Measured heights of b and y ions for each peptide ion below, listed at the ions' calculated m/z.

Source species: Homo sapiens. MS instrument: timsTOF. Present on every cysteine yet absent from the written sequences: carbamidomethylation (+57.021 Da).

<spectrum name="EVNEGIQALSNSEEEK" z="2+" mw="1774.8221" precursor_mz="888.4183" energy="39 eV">
<mz_array>276.155 472.204 529.225 621.273 642.309 735.316 770.368 822.348 841.405 935.432 954.489 1006.469 1134.527 1247.611 1304.633</mz_array>
<intensity_array>530 256 189 999 664 189 512 378 213 621 518 329 432 652 463</intensity_array>
<assignment>"y2" "b4" "b5" "y5" "b6" "y6" "b7" "y7" "b8" "y8" "b9" "y9" "y10" "y11" "y12"</assignment>
</spectrum>

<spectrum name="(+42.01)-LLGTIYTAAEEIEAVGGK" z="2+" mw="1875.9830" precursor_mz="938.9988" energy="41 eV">
<mz_array>261.156 269.186 326.207 360.224 427.255 431.261 540.339 560.304 673.388 703.403 802.430 804.450 875.487 931.473 946.524 1002.510 1073.547 1075.567 1174.595 1337.658 1450.742 1517.773 1608.812</mz_array>
<intensity_array>762 386 639 999 535 824 692 386 675 517 754 359 272 815 622 473 552 543 333 403 342 482 622</intensity_array>
<assignment>"y3" "b2" "b3" "y4" "b4" "y5" "b5" "y6" "y7" "b6" "y8" "b7" "b8" "y9" "b9" "y10" "y11" "b10" "y12" "y13" "y14" "b14" "y16"</assignment>
</spectrum>

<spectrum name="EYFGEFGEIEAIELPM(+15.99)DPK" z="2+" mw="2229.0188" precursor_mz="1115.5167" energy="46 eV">
<mz_array>244.166 293.113 359.193 440.182 497.203 603.281 626.246 716.365 773.314 830.336 845.407 958.491 959.378 1029.529 1072.462 1158.571 1201.505 1271.655 1272.542 1385.626 1400.698 1457.719 1514.669 1604.788</mz_array>
<intensity_array>242 225 178 188 293 999 84 197 87 108 143 91 145 87 181 127 131 87 68 209 77 199 174 218</intensity_array>
<assignment>"y2" "b2" "y3" "b3" "b4" "y5" "b5" "y6" "b6" "b7" "y7" "y8" "b8" "y9" "b9" "y10" "b10" "y11" "b11" "b12" "y12" "y13" "b13" "y14"</assignment>
</spectrum>

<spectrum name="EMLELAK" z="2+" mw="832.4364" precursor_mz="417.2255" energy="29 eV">
<mz_array>218.150 331.234 374.174 460.277 503.217 573.361 704.401</mz_array>
<intensity_array>428 999 519 776 132 931 204</intensity_array>
<assignment>"y2" "y3" "b3" "y4" "b4" "y5" "y6"</assignment>
</spectrum>

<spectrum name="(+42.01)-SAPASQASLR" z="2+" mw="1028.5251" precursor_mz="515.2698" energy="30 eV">
<mz_array>288.203 298.140 369.177 574.331 661.363 742.337</mz_array>
<intensity_array>654 743 601 832 999 246</intensity_array>
<assignment>"y2" "b3" "b4" "y5" "y6" "b8"</assignment>
</spectrum>